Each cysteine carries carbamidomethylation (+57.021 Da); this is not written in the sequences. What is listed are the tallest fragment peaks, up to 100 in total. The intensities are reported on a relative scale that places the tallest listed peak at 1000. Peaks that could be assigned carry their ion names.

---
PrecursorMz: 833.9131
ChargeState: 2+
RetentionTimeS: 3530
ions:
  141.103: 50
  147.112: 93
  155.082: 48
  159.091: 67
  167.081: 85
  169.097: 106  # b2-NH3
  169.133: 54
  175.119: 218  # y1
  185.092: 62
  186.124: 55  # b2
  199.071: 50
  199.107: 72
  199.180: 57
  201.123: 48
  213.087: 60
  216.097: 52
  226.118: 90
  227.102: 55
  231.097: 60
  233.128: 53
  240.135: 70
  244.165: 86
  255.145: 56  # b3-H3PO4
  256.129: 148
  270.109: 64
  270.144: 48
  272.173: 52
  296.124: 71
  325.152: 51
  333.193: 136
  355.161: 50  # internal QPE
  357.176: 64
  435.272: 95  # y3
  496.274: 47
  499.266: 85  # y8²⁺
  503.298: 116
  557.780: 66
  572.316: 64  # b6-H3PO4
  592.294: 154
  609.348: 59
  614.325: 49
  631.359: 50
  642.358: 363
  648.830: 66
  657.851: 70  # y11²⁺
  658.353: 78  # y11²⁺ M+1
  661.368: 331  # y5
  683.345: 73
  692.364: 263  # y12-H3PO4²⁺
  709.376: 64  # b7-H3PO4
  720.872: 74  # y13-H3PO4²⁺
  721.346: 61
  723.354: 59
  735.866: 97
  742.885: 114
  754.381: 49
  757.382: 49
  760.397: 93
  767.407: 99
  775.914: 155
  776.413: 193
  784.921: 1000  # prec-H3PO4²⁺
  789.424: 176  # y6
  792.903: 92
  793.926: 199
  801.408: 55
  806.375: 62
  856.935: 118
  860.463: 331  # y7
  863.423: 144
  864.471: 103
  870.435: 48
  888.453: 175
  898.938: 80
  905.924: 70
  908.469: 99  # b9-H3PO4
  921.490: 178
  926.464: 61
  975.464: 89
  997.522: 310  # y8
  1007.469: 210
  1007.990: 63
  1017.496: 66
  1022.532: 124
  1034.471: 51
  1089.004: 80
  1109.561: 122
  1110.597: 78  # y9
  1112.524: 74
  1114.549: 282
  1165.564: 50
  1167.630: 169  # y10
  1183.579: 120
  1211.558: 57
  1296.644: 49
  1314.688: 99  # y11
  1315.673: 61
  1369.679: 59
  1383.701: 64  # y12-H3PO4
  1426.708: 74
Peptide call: KGS[Phospho]FGLHAQPEFLR
Confidence in the match: almost certain
Modified residues: phosphorylation on S3
Chemical formula: C73H112N21O22P
Calculated monoisotopic mass: 1665.8028 Da
Error: +5.3 ppm
Cleavages seen: 10 of 13
Source protein: Membrane-associated phosphatidylinositol transfer protein 3 (Pitpnm3, Q3UHE1)
Observed mass: 1665.812 Da
Order not shown by the fragments: K1-G2, P10-E11, F12-L13

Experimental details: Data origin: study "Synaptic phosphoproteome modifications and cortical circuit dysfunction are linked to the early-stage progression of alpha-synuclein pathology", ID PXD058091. Material from Mus musculus was analysed. Recorded for this sample: strain: C57; material: sensorimotor cortex homogenate; treatment: monomeric alpha-synuclein (control); time: 3 months post-injection; extract: phosphopeptide enrichment (PolyMAC). The digesting enzyme was trypsin. Instrument: Orbitrap Fusion Lumos (fragmentation by HCD).